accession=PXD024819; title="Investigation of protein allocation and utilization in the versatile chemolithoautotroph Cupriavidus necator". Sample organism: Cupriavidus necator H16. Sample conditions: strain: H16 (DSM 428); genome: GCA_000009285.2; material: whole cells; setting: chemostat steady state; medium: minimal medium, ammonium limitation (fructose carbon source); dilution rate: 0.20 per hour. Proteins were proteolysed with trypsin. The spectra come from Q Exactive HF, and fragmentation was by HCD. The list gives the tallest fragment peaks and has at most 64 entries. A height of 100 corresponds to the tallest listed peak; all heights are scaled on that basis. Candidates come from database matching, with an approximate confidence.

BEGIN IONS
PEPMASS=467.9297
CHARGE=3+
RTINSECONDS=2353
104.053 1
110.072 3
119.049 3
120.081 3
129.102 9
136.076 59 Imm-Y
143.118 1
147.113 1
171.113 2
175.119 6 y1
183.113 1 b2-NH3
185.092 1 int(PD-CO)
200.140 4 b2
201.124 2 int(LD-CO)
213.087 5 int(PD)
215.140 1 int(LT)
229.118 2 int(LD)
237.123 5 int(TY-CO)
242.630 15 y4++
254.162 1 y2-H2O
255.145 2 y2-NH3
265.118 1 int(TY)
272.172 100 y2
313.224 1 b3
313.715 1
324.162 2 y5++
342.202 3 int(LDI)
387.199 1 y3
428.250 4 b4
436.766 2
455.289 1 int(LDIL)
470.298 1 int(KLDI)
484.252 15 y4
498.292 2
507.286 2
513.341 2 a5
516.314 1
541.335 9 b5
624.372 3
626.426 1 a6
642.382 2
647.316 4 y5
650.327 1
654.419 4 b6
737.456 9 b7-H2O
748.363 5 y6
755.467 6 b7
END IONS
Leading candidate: AKLDILTYPDPR - very strong, 99%
Mass error: +0.6 ppm | Intensity explained: 88% | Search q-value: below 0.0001 | Neutral mass: 1400.767 Da | Order not shown by the fragments: A1-K2